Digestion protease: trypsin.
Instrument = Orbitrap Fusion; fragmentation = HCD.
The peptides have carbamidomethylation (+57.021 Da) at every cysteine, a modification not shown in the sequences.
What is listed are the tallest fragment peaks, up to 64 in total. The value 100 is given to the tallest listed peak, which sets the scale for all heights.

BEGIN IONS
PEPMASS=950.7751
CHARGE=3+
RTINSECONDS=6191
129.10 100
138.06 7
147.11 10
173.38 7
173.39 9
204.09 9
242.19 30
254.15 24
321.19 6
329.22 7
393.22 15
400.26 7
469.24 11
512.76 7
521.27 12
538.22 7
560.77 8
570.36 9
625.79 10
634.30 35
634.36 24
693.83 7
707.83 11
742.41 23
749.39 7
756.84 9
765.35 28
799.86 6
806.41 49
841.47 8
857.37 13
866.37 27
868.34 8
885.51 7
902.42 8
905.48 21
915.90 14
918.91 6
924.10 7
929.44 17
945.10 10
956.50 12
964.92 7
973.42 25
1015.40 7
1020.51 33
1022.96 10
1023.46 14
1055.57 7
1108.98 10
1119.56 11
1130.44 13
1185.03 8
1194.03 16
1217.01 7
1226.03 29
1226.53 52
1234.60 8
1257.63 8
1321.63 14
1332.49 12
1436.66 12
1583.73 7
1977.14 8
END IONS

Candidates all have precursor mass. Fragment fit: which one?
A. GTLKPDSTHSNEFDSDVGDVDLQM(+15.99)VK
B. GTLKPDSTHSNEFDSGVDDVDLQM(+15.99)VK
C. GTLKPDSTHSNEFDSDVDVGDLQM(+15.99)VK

Answer: C
Compare the matched b and y ions: 21 for A, 17 for B and 25 for C.

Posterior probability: 0.99
Ion assignments: y1-18 129.10, y1 147.11, internal LK 242.19, b3-18 254.15, y3-64 329.22, y3 393.22, b4 400.26, b9^2+ 469.24, b10^2+ 512.76, y4 521.27, internal PDSTH 538.22, b11-18^2+ 560.77, y5-64 570.36, b12-17^2+ 625.79, b12^2+ 634.30, y5 634.36, b13^2+ 707.83, y7-64 742.41, y6 749.39, b14-17^2+ 756.84, b14^2+ 765.35, b15-18^2+ 799.86, y7 806.41, y8-64 841.47, b16-18^2+ 857.37, b16^2+ 866.37, y8 905.48, b17^2+ 915.90, parent-64^3+ 929.44, parent-17^3+ 945.10, y9-64 956.50, b18-17^2+ 964.92, b18^2+ 973.42, y9 1020.51, b19^2+ 1022.96, b19^2+ isotope 1023.46, y10-64 1055.57, b21^2+ 1108.98, y10 1119.56, y22-64^2+ 1194.03, y22^2+ 1226.03, y22^2+ isotope 1226.53, y11 1234.60, y12-64 1257.63, y12 1321.63, y13 1436.66, y14 1583.73